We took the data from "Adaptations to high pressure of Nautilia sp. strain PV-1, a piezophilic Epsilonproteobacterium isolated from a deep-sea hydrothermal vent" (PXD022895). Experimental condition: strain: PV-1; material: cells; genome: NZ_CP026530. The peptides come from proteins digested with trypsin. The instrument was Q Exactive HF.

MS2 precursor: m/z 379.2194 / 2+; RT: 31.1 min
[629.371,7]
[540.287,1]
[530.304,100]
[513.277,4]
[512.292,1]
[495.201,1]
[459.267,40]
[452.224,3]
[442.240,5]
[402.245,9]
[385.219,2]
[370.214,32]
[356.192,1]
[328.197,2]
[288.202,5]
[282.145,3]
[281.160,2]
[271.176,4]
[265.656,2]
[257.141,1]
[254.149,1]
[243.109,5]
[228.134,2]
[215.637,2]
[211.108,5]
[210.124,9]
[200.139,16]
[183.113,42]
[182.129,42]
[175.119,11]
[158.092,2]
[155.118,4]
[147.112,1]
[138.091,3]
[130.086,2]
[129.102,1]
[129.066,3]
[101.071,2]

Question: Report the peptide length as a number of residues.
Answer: It contains 7 residues.

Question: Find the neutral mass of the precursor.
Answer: 756.424 Da, i.e. (m/z − 1.00728) × 2.

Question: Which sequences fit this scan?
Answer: QVAGNLR
Match probability: 0.99

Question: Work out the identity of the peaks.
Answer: 530.304 is y5, 459.267 is y4, 370.214 is precursor-18(2+), 200.139 is a2, 175.119 is y1, 210.124 is b2-18, 402.245 is y3, 629.371 is y6, 243.109 is int(AGN), 288.202 is y2, 442.240 is y4-17, 211.108 is b2-17, 513.277 is y5-17, 271.176 is a3, 452.224 is b5-18, 129.066 is int(AG), 282.145 is b3-17, 228.134 is b2, 385.219 is y3-17, 281.160 is b3-18, 265.656 is y5(2+), 328.197 is a4, 101.071 is a1, 158.092 is y1-17, 257.141 is y5-17(2+), 356.192 is b4